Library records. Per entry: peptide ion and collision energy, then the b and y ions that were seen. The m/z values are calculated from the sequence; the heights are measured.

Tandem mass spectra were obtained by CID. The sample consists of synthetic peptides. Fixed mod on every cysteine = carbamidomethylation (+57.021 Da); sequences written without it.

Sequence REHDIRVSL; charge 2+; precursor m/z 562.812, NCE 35
286.151 2 b(2)
404.215 6 b(6)^2
423.210 2 b(3)
453.749 2 b(7)^2
474.303 9 y(4)
497.265 6 b(8)^2
538.237 100 b(4)
587.388 95 y(5)
651.321 2 b(5)
702.414 2 y(6)
839.473 2 y(7)
968.516 2 y(8)

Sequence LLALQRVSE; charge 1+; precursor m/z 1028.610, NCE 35
298.213 4 b(3)
411.297 8 b(4)
490.262 9 y(4)
539.355 7 b(5)
618.321 11 y(5)
695.456 100 b(6)
731.405 14 y(6)
794.525 33 b(7)
802.442 21 y(7)
881.557 54 b(8)
915.526 10 y(8)

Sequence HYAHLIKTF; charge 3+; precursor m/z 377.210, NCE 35
166.086 31 y(1)
254.660 3 y(4)^2
255.116 89 b(4)^2
267.134 14 y(2)
301.130 27 b(2)
311.202 77 y(5)^2
368.200 34 b(6)^2
379.732 3 y(6)^2
395.229 27 y(3)
415.250 14 y(7)^2
432.248 44 b(7)^2
482.772 42 b(8)^2
496.782 42 y(8)^2
508.313 56 y(4)
509.226 100 b(4)
621.397 30 y(5)
622.310 17 b(5)
735.394 22 b(6)

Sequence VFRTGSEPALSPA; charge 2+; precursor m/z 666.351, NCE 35
187.108 3 y(2)
274.140 18 y(3)
387.224 2 y(4)
403.245 5 b(3)
473.243 2 b(9)^2
504.293 1 b(4)
529.785 5 b(10)^2
543.283 2 y(11)^2
555.314 30 y(6)
561.314 2 b(5)
573.301 24 b(11)^2
616.817 6 y(12)^2
621.828 52 b(12)^2
648.346 33 b(6)
684.356 3 y(7)
771.388 3 y(8)
777.389 32 b(7)
828.410 1 y(9)
874.442 2 b(8)
929.457 4 y(10)
945.479 9 b(9)
1058.563 54 b(10)
1085.559 3 y(11)
1145.595 100 b(11)

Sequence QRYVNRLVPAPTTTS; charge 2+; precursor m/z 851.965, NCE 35
285.167 10 b(2)
409.193 10 y(4)
448.230 5 b(3)
506.246 95 y(5)
515.301 10 b(8)^2
547.299 5 b(4)
563.828 5 b(9)^2
577.283 14 y(6)
599.346 33 b(10)^2
647.873 10 b(11)^2
661.342 10 b(5)
674.336 100 y(7)
698.396 10 b(12)^2
709.886 5 y(13)^2
748.920 29 b(13)^2
773.404 29 y(8)
787.936 24 y(14)^2
799.444 81 b(14)^2
817.443 14 b(6)
930.527 5 b(7)
1029.595 38 b(8)
1042.589 10 y(10)
1156.632 14 y(11)
1255.700 14 y(12)
1418.764 62 y(13)

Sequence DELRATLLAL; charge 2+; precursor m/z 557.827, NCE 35
203.139 10 y(2)
316.223 4 y(3)
400.219 1 b(7)^2
429.307 5 y(4)
435.792 5 y(8)^2
456.761 15 b(8)^2
492.280 100 b(9)^2
514.262 4 b(4)
530.355 3 y(5)
585.299 3 b(5)
686.347 6 b(6)
757.493 2 y(7)
799.431 13 b(7)
870.577 6 y(8)
912.515 35 b(8)
983.552 12 b(9)

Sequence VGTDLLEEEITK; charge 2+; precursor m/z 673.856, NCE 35
248.160 10 y(2)
258.145 3 b(3)
361.245 8 y(3)
373.172 13 b(4)
486.256 18 b(5)
487.774 4 y(8)^2
490.287 18 y(4)
595.811 17 y(10)^2
599.340 24 b(6)
619.330 37 y(5)
624.322 4 y(11)^2
728.383 9 b(7)
748.372 93 y(6)
857.425 7 b(8)
861.456 100 y(7)
974.540 30 y(8)
986.468 6 b(9)
1089.567 16 y(9)
1099.552 9 b(10)
1190.615 6 y(10)
1200.599 4 b(11)
1247.637 7 y(11)

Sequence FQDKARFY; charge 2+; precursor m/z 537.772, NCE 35
182.081 34 y(1)
260.132 1 b(4)^2
276.134 23 b(2)
329.150 100 y(2)
373.701 10 b(6)^2
391.161 15 b(3)
400.208 7 y(6)^2
447.235 57 b(7)^2
464.238 9 y(7)^2
485.251 14 y(3)
519.256 12 b(4)
556.288 30 y(4)
590.293 5 b(5)
684.383 29 y(5)
746.394 10 b(6)
799.410 71 y(6)
893.463 5 b(7)
927.468 1 y(7)

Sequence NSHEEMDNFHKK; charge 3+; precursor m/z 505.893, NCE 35
147.113 4 y(1)
202.082 12 b(2)
275.208 8 y(2)
280.171 4 y(4)^2
337.193 58 y(5)^2
339.141 4 b(3)
394.706 8 y(6)^2
412.267 19 y(3)
460.226 50 y(7)^2
468.184 77 b(4)
479.172 15 b(8)^2
524.748 12 y(8)^2
559.335 12 y(4)
589.269 58 y(9)^2
597.226 23 b(5)
621.236 15 b(10)^2
657.798 100 y(10)^2
673.378 12 y(5)
685.283 65 b(11)^2
701.314 31 y(11)^2
728.267 4 b(6)
788.405 8 y(6)
843.294 31 b(7)
957.337 4 b(8)

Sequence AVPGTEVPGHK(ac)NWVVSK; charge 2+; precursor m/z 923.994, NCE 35
333.213 2 y(3)
432.282 2 y(4)
473.243 1 b(10)^2
555.277 6 b(6)
597.325 2 y(10)^2
618.361 2 y(5)
646.859 3 y(11)^2
654.346 13 b(7)
708.357 2 b(13)^2
711.380 1 y(12)^2
732.404 4 y(6)
751.398 1 b(8)
757.891 4 b(14)^2
761.904 3 y(13)^2
807.425 1 b(15)^2
838.941 100 y(15)^2
850.941 2 b(16)^2
888.476 5 y(16)^2
902.509 8 y(7)
945.479 2 b(10)
1039.568 2 y(8)
1096.590 2 y(9)
1115.584 2 b(11)
1193.643 69 y(10)
1292.711 7 y(11)
1421.754 3 y(12)
1514.775 3 b(14)
1613.844 3 b(15)
1676.875 1 y(15)

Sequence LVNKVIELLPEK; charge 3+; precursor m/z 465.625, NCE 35
213.160 16 b(2)
243.650 4 y(4)^2
300.192 3 y(5)^2
334.229 7 b(6)^2
364.713 2 y(6)^2
373.208 40 y(3)
398.750 8 b(7)^2
421.255 7 y(7)^2
455.298 18 b(4)
486.292 16 y(4)
511.834 11 b(9)^2
534.837 3 y(9)^2
554.366 9 b(5)
591.858 100 y(10)^2
599.376 19 y(5)
641.392 18 y(11)^2
667.450 7 b(6)
728.419 14 y(6)
796.493 9 b(7)
841.503 3 y(7)
909.577 9 b(8)
940.571 2 y(8)

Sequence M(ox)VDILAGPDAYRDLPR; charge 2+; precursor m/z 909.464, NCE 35
272.172 2 y(2)
362.138 2 b(3)
385.256 31 y(3)
475.222 2 b(4)
500.283 2 y(4)
503.259 1 y(8)^2
551.786 2 y(9)^2
580.296 3 y(10)^2
588.306 2 b(5)
615.815 4 y(11)^2
659.343 3 b(6)
672.357 4 y(12)^2
716.365 4 b(7)
728.899 100 y(13)^2
773.882 2 b(14)^2
786.412 5 y(14)^2
819.447 2 y(6)
835.947 2 y(15)^2
890.484 43 y(7)
928.444 3 b(9)
1159.585 3 y(10)
1230.623 1 y(11)
1318.646 2 b(12)
1433.673 29 b(13)
1546.757 3 b(14)
1643.810 1 b(15)